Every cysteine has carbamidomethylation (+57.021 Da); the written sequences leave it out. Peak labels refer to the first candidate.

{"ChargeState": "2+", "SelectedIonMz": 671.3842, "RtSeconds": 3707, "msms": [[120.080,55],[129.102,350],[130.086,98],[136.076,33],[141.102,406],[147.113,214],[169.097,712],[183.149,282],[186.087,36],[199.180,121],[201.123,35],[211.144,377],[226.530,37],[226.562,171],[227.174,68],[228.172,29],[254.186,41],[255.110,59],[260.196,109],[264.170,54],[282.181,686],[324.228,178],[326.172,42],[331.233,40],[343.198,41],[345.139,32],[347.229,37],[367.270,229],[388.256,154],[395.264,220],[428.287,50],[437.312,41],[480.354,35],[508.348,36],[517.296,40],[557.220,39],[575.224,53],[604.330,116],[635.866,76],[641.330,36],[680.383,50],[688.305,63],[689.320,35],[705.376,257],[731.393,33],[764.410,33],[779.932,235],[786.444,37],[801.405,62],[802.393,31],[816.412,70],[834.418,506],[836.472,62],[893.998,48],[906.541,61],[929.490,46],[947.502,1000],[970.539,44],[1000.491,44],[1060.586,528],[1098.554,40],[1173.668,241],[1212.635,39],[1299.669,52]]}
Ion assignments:
147.113  y1
260.196  y2
331.233  y3
388.256  y4
517.296  y5
604.330  y6
705.376  y7
834.418  y8
947.502  y9
1060.586  y10
1173.668  y11
635.866  y12(2+)
169.097  b2
282.181  b3
395.264  b4
508.348  b5
129.102  y1-18
130.086  y1-17
816.412  y8-18
929.490  y9-18
264.170  b3-18
141.102  a2
254.186  a3
367.270  a4
480.354  a5
183.149  int(PL-28)
199.180  int(LI-28)
211.144  int(PL)
227.174  int(LI)
324.228  int(PLI)
345.139  int(SEGA)
437.312  int(PLII)
Suggested sequence: APLIIETSEGAIK (secure, 99%)
Monoisotopic mass: 1340.7551 Da; Precursor mass error: -1.0 ppm; Backbone bonds with an ion: 12 of 12; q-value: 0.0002; From protein: Fructose-1,6-bisphosphate aldolase, class II (Ferpe_0489, H9UAT4); Organism: Fervidobacterium pennivorans; Observed mass: 1340.754 Da; Order not shown by the fragments: none

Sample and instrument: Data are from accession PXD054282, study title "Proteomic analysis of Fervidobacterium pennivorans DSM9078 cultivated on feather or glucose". The sample was obtained from Fervidobacterium pennivorans DSM 9078. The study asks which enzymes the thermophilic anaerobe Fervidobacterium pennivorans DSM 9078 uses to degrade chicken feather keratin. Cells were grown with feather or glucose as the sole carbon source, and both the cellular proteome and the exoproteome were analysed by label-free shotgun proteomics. Sample conditions: strain: DSM 9078; genome: CP003260. enzyme=trypsin. What were the spectra measured on? Orbitrap Exploris 480.